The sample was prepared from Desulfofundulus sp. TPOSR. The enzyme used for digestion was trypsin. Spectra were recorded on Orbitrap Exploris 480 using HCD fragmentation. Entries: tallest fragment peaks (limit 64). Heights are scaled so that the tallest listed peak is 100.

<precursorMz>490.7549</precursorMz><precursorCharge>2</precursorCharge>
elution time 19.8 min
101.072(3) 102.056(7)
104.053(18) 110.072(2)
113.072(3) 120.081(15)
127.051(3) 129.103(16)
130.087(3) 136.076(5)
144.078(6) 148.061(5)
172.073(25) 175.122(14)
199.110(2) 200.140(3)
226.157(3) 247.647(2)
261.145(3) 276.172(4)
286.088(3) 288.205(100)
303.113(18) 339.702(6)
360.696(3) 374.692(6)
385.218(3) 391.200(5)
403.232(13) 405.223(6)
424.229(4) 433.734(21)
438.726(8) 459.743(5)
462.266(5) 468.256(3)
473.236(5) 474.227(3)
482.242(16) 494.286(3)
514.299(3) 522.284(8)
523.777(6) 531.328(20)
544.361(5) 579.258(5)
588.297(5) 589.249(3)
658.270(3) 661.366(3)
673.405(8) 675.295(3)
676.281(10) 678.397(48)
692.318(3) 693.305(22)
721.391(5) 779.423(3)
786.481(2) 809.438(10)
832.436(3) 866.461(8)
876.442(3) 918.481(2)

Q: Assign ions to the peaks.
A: imm. M (104.05), imm. F (120.08), a2 (144.08), b2 (172.07), y1 (175.12), int(FK) (276.17), b3-NH3 (286.09), y2 (288.21), b3 (303.11), y5(2+) (339.70), y3-H2O (385.22), int(FKD) (391.20), y3 (403.23), y6(2+) (405.22), y7(2+) (433.73), precursor-NH3(2+) (482.24), y4-NH3 (514.30), y4 (531.33), y5-NH3 (661.37), b6-H2O (675.30), b6-NH3 (676.28), y5 (678.40), b6 (693.31), y6 (809.44), y7 (866.46)

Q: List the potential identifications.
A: NGMFKDIR (99%)

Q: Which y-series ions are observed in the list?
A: y1, y2, y3, y4, y5, y6 and y7.

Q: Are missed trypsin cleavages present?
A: Cleavage was missed after K5, for a total of 1.

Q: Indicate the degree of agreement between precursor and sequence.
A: A theoretical m/z of 490.7527 puts the error at +4.4 ppm.